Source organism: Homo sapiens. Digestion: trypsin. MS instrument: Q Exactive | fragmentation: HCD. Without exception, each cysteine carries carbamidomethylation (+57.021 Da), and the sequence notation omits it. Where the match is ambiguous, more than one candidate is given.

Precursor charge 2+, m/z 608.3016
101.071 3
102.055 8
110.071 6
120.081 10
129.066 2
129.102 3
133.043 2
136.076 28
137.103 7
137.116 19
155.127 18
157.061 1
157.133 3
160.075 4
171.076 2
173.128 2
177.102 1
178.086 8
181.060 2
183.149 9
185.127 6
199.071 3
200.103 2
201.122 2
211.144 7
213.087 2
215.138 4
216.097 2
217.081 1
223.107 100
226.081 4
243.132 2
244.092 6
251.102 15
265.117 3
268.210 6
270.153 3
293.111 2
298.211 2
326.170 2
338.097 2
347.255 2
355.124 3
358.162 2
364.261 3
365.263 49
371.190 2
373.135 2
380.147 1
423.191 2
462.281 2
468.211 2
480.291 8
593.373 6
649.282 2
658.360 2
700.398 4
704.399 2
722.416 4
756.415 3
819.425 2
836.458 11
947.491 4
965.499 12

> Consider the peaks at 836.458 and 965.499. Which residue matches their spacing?
The gap is 129.041, which matches glutamate (E), residue mass 129.043.

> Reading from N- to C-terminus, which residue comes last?
Lysine [K].

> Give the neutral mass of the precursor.
The neutral mass is 1214.589 Da, from (m/z − 1.00728) × 2.

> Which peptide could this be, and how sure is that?
1. SYENELDPLK[Label:13C(6)15N(2)], very high

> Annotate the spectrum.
[(102.06, "immonium E"), (136.08, "immonium Y"), (137.12, "y1-18"), (155.13, "y1"), (183.15, "int. PL-28"), (211.14, "int. PL"), (213.09, "int. DP"), (215.14, "int. EL-28"), (216.10, "int. EN-28"), (223.11, "a2"), (226.08, "int. EN-18"), (243.13, "int. EL"), (244.09, "int. EN"), (251.10, "b2"), (265.12, "int. YE-28"), (268.21, "y2"), (293.11, "int. YE"), (326.17, "int. LDP"), (347.26, "y3-18"), (355.12, "int. ENE-18"), (358.16, "int. ELD"), (365.26, "y3"), (373.14, "int. ENE"), (380.15, "b3"), (462.28, "y4-18"), (480.29, "y4"), (593.37, "y5"), (704.40, "y6-18"), (722.42, "y6"), (819.43, "y7-17"), (836.46, "y7"), (947.49, "y8-18"), (965.50, "y8")]

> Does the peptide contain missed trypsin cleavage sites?
No, none.